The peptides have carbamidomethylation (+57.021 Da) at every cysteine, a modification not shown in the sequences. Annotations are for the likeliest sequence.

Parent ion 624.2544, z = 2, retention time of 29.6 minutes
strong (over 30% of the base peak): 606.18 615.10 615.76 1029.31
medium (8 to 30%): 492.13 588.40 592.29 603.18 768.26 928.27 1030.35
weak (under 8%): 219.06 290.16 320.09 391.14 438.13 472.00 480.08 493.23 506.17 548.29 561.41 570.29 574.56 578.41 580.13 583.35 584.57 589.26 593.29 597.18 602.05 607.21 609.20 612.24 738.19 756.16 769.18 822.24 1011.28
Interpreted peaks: 290.16 y2, 391.14 y3, 492.13 y4, 768.26 y6, 928.27 y7, 1029.31 y8, 588.40 y9 2+, 219.06 b2, 320.09 b3, 480.08 b4, 756.16 b6, 603.18 y5-H2O, 1011.28 y8-H2O, 609.20 b5-H2O, 738.19 b6-H2O, 615.10 p-H2O 2+, 493.23 y4 M+1, 769.18 y6 M+1, 1030.35 y8 M+1
Peptide: AM[Oxidation]TCFETTDR
Certainty: 99%
Elemental formula: C49H78N14O20S2
Calculated mass: 1246.4958 Da
Precursor mass error: -1.3 ppm
Explained intensity: 63%
Bonds covered: 7 of 9

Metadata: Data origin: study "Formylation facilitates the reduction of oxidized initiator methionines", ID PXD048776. The sample was sourced from Escherichia coli. Sample details: method: C18 nanoLC, Orbitrap Fusion Lumos, positive mode, DDA CID. The protein sample was treated with trypsin for digestion. Dissociation method: CID. Fragment m/z values are accurate only to about 0.5.